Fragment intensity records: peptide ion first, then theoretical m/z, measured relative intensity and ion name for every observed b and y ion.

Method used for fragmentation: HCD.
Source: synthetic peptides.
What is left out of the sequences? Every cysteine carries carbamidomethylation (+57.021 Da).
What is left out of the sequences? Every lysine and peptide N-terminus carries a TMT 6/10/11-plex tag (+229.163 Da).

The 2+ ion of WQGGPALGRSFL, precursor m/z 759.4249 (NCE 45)
279.170   10 "y2" / 416.250   62 "b1" /
544.308   53 "b2" / 579.325   19 "y5" /
601.330   32 "b3" / 658.351   100 "b4" /
755.404   10 "b5" / 826.441   76 "b6" /
860.499   9 "y8" / 917.520   12 "y9" /
939.525   14 "b7" / 974.542   31 "y10" /
996.546   8 "b8" / 1102.600   20 "y11"

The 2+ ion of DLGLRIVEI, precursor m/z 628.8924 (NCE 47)
132.102   7 "y1" / 261.145   2 "y2" /
345.197   63 "b1" / 392.748   37 "b5(2+)" /
449.290   7 "b6(2+)" / 458.281   27 "b2" /
498.824   3 "b7(2+)" / 515.303   100 "b3" /
563.345   3 "b8(2+)" / 628.387   34 "b4" /
629.398   26 "y5" / 742.482   8 "y6" /
799.504   36 "y7" / 912.588   27 "y8"

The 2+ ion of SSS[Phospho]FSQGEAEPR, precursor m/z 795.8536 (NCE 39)
175.119   21 "y1" / 272.172   100 "y2" /
317.202   15 "b1" / 401.214   2 "y3" /
404.234   7 "b2" / 472.251   15 "y4" /
601.294   2 "y5" / 658.315   4 "y6" /
786.374   2 "y7" / 873.406   5 "y8" /
1020.474   5 "y9"

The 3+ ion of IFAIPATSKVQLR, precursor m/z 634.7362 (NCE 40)
175.119   33 "y1" / 258.169   1 "y4(2+)" /
288.203   4 "y2" / 343.254   43 "b1" /
416.262   5 "y3" / 436.798   2 "y5(2+)" /
480.314   4 "y6(2+)" / 490.323   45 "b2" /
515.330   5 "y4" / 530.837   4 "y7(2+)" /
561.360   100 "b3" / 566.356   2 "y8(2+)" /
614.882   70 "y9(2+)" / 671.424   11 "y10(2+)" /
674.444   58 "b4" / 694.439   9 "b9(2+)" /
706.943   6 "y11(2+)" / 743.974   5 "b10(2+)" /
771.497   1 "b5" / 780.477   18 "y12(2+)" /
808.003   8 "b11(2+)" / 842.534   5 "b6" /
864.545   5 "b12(2+)" / 943.581   4 "b7" /
959.620   7 "y6" / 1030.613   1 "b8" /
1060.668   7 "y7" / 1131.705   8 "y8" /
1228.757   94 "y9" / 1341.842   6 "y10" /
1412.879   5 "y11" / 1559.947   3 "y12"

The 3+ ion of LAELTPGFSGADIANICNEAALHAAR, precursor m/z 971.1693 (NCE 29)
175.119   5 "y1" / 246.156   5 "y2" /
317.193   12 "y3" / 343.254   3 "b1" /
414.291   4 "b2" / 454.252   16 "y4" /
476.752   1 "y9(2+)" / 543.334   11 "b3" /
556.767   6 "y10(2+)" / 567.336   9 "y5" /
613.309   3 "y11(2+)" / 638.373   10 "y6" /
656.418   22 "b4" / 670.330   4 "y12(2+)" /
705.849   3 "y13(2+)" / 709.410   12 "y7" /
757.466   100 "b5" / 762.391   2 "y14(2+)" /
838.453   8 "y8" / 911.540   13 "b7" /
952.496   15 "y9" / 1058.608   19 "b8" /
1078.021   3 "y21(2+)" / 1112.527   47 "y10" /
1145.640   7 "b9" / 1202.662   3 "b10" /
1225.611   14 "y11" / 1273.699   5 "b11" /
1339.654   26 "y12" / 1388.726   26 "b12" /
1410.691   25 "y13" / 1501.810   6 "b13" /
1523.775   4 "y14" / 1572.847   5 "b14" /
1638.802   3 "y15" / 1686.890   3 "b15" /
1766.860   1 "y17" / 1799.974   2 "b16" /
1853.892   2 "y18"

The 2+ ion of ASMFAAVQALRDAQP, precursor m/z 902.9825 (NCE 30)
116.071   1 "y1" / 301.207   11 "b1" /
388.239   8 "b2" / 519.280   11 "b3" /
586.294   3 "y5" / 666.348   9 "b4" /
688.390   7 "b11(2+)" / 699.378   2 "y6" /
737.385   11 "b5" / 745.903   24 "b12(2+)" /
770.416   3 "y7" / 781.422   9 "b13(2+)" /
808.422   14 "b6" / 845.451   100 "b14(2+)" /
898.474   6 "y8" / 907.491   13 "b7" /
997.543   5 "y9" / 1035.549   5 "b8" /
1068.580   8 "y10" / 1106.587   3 "b9" /
1139.617   9 "y11" / 1219.671   2 "b10" /
1286.685   9 "y12" / 1417.726   4 "y13" /
1504.758   9 "y14" / 1561.836   2 "b13"

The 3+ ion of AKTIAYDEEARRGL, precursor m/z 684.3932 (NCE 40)
132.102   3 "y1" / 189.123   4 "y2" /
286.685   42 "y5(2+)" / 301.207   35 "b1" /
329.736   18 "b2(2+)" / 345.224   53 "y3" /
351.206   30 "y6(2+)" / 380.260   62 "b3(2+)" /
415.728   100 "y7(2+)" / 436.802   72 "b4(2+)" /
472.321   66 "b5(2+)" / 473.241   5 "y8(2+)" /
553.852   23 "b6(2+)" / 554.773   6 "y9(2+)" /
572.363   28 "y5" / 590.291   4 "y10(2+)" /
611.366   93 "b7(2+)" / 658.465   15 "b2" /
675.887   36 "b8(2+)" / 701.405   9 "y6" /
740.408   35 "b9(2+)" / 759.513   14 "b3" /
775.927   14 "b10(2+)" / 830.448   51 "y7" /
853.978   10 "b11(2+)" / 872.597   6 "b4" /
943.634   7 "b5" / 945.475   11 "y8" /
1108.538   9 "y9" / 1179.575   10 "y10" /
1221.724   27 "b7" / 1292.659   5 "y11"

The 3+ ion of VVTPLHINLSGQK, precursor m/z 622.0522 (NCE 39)
329.239   11 "b1" / 376.276   17 "y1" /
428.307   13 "b2" / 438.779   58 "b6(2+)" /
495.321   10 "b7(2+)" / 504.334   6 "y2" /
529.355   35 "b3" / 552.342   20 "b8(2+)" /
561.356   24 "y3" / 563.333   4 "y8(2+)" /
608.884   3 "b9(2+)" / 626.407   2 "b4" /
648.388   41 "y4" / 739.492   100 "b5" /
761.472   15 "y5" / 875.515   30 "y6" /
988.599   11 "y7" / 1125.658   1 "y8"

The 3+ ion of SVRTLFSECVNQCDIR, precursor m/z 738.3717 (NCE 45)
175.119   65 "y1" / 286.690   6 "b3(2+)" /
288.203   100 "y2" / 317.202   12 "b1" /
337.213   2 "b4(2+)" / 393.755   2 "b5(2+)" /
403.230   3 "y3" / 416.271   10 "b2" /
467.290   4 "b6(2+)" / 510.806   5 "b7(2+)" /
563.261   3 "y4" / 572.372   3 "b3" /
575.327   20 "b8(2+)" / 655.342   13 "b9(2+)" /
673.419   2 "b4" / 691.319   4 "y5" /
704.876   1 "b10(2+)" / 761.898   4 "b11(2+)" /
786.503   1 "b5" / 805.362   9 "y6" /
904.431   5 "y7" / 933.572   2 "b6" /
1064.461   4 "y8" / 1149.646   7 "b8" /
1193.504   2 "y9" / 1280.536   4 "y10" /
1309.677   2 "b9" / 1427.604   2 "y11"

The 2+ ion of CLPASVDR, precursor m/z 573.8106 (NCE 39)
175.119   100 "y1" / 290.146   4 "y2" /
389.214   4 "y3" / 390.201   62 "b1" /
476.246   2 "y4" / 503.285   48 "b2" /
547.283   3 "y5" / 600.338   3 "b3" /
644.336   32 "y6" / 671.375   16 "b4" /
757.420   12 "y7" / 758.407   24 "b5" /
857.475   4 "b6" / 972.502   16 "b7"

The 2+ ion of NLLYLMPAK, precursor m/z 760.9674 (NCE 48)
344.213   100 "b1" / 376.276   29 "y1" /
447.313   9 "y2" / 457.297   71 "b2" /
544.366   37 "y3" / 570.381   57 "b3" /
675.406   8 "y4" / 733.445   28 "b4" /
788.490   2 "y5" / 846.529   6 "b5" /
951.553   1 "y6"

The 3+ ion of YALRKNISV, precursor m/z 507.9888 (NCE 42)
118.086   14 "y1" / 205.118   32 "y2" /
367.232   15 "b4(2+)" / 393.234   44 "b1" /
464.271   100 "b2" / 473.306   8 "y6(2+)" /
529.848   5 "y7(2+)" / 545.860   8 "b5(2+)" /
565.366   27 "y8(2+)" / 577.355   39 "b3" /
602.882   12 "b6(2+)" / 733.456   14 "b4" /
789.503   11 "y5"

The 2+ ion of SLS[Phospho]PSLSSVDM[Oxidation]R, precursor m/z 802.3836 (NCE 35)
175.119   51 "y1" / 317.202   92 "b1" /
322.154   100 "y2" / 430.286   50 "b2" /
437.181   4 "y3" / 597.285   7 "b3" /
710.314   5 "y6" / 1007.483   24 "y9" /
1282.613   8 "b10"

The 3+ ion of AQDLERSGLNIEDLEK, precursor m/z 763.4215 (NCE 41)
301.207   32 "b1" / 376.276   73 "y1" /
429.266   18 "b2" / 471.764   11 "b6(2+)" /
505.318   36 "y2" / 515.280   3 "b7(2+)" /
543.791   5 "b8(2+)" / 544.293   100 "b3" /
545.303   20 "y7(2+)" / 600.333   5 "b9(2+)" /
618.402   65 "y3" / 657.377   52 "b4" /
713.896   7 "b11(2+)" / 733.429   34 "y4" /
751.922   10 "y11(2+)" / 778.418   16 "b12(2+)" /
786.419   34 "b5" / 816.444   3 "y12(2+)" /
835.931   69 "b13(2+)" / 862.472   32 "y5" /
872.986   25 "y13(2+)" / 892.473   7 "b14(2+)" /
930.499   3 "y14(2+)" / 942.521   2 "b6" /
956.994   9 "b15(2+)" / 975.556   12 "y6" /
994.529   7 "y15(2+)" / 1029.553   3 "b7" /
1086.574   2 "b8" / 1089.599   8 "y7" /
1199.658   3 "b9" / 1259.704   4 "y9" /
1313.701   3 "b10" / 1346.736   8 "y10" /
1555.828   2 "b12" / 1670.855   6 "b13"